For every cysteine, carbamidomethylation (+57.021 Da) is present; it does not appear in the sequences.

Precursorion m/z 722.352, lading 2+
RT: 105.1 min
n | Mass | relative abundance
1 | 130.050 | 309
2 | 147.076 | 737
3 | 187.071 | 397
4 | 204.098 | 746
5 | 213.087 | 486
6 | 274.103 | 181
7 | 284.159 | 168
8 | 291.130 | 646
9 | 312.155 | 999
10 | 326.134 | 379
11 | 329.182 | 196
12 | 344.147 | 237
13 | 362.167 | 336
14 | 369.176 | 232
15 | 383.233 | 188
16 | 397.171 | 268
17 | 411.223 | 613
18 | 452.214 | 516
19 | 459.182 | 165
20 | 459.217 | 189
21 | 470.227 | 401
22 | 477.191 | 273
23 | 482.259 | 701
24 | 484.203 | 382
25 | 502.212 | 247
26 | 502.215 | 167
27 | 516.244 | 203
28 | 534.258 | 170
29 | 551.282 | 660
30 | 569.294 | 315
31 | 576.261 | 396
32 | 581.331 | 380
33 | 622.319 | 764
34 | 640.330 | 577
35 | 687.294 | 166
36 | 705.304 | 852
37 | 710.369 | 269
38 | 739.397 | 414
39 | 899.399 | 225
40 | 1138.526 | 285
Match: GTPDVVAVEVDASGQ
Assignment confidence: firm
Mods: none | Calculated mass: 1442.6889 Da | Share of listed intensity explained: 80% | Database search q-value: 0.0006 | Taxon: Schaalia odontolytica | Cleavage: one end was not made by the enzyme | Order taken from the database: G1-V5
Fragment matches:
147.076 → y1
204.098 → y2
291.130 → y3
362.167 → y4
477.191 → y5
576.261 → y6
705.304 → y7
470.227 → b5
569.294 → b6
640.330 → b7
739.397 → b8
130.050 → y1-17
187.071 → y2-17
274.103 → y3-17
459.182 → y5-18
687.294 → y7-18
452.214 → b5-18
551.282 → b6-18
622.319 → b7-18
213.087 → internal PD
312.155 → internal PDV
326.134 → internal EVD-18
344.147 → internal EVD
411.223 → internal PDVV
482.259 → internal PDVVA
581.331 → internal PDVVAV

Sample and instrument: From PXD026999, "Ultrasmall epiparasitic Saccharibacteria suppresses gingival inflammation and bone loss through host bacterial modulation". Sample: Schaalia odontolytica. Conditions of this sample: material: cell wall; medium: brain heart infusion (BHI) broth; time: 24 h growth; extract: mutanolysin-released cell wall proteins. Digested with trypsin. Tandem mass spectra were obtained on Orbitrap Fusion.